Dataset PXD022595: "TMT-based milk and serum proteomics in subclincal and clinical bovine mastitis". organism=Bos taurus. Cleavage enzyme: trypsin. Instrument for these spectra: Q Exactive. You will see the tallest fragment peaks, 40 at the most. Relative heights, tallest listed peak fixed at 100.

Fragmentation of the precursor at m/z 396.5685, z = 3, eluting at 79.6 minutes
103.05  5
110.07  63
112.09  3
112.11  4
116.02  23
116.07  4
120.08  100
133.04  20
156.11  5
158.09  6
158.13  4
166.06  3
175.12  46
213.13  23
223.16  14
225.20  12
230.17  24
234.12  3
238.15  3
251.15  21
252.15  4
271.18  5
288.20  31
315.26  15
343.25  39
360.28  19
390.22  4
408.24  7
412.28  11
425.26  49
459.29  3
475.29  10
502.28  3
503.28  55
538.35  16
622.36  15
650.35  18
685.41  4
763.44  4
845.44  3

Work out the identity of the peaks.
m/z 175.12: y1 +R
m/z 288.20: y2 +L
m/z 425.26: y3 +H
m/z 213.13: y3^2+
m/z 538.35: y4 +L
m/z 685.41: y5 +F
m/z 845.44: y6 +C[+57.0215]
m/z 343.25: b1 +[+229.1629]-I
m/z 503.28: b2 +C[+57.0215]
m/z 650.35: b3 +F
m/z 763.44: b4 +L
m/z 158.09: y1-17
m/z 271.18: y2-17
m/z 408.24: y3-17
m/z 315.26: a1
m/z 475.29: a2
m/z 622.36: a3
m/z 223.16: int. LH-28
m/z 251.15: int. LH
m/z 110.07: imm. H
m/z 112.09: imm. R-17
m/z 120.08: imm. F
m/z 133.04: imm. C(cam)
m/z 230.17: cleaved tag

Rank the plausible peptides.
  [+229.1629]-IC[+57.0215]FLHLR - confident, 99%

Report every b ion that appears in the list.
b1, b2, b3 and b4.

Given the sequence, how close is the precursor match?
The calculated m/z equals 396.5689; accordingly, the error equals -0.9 ppm.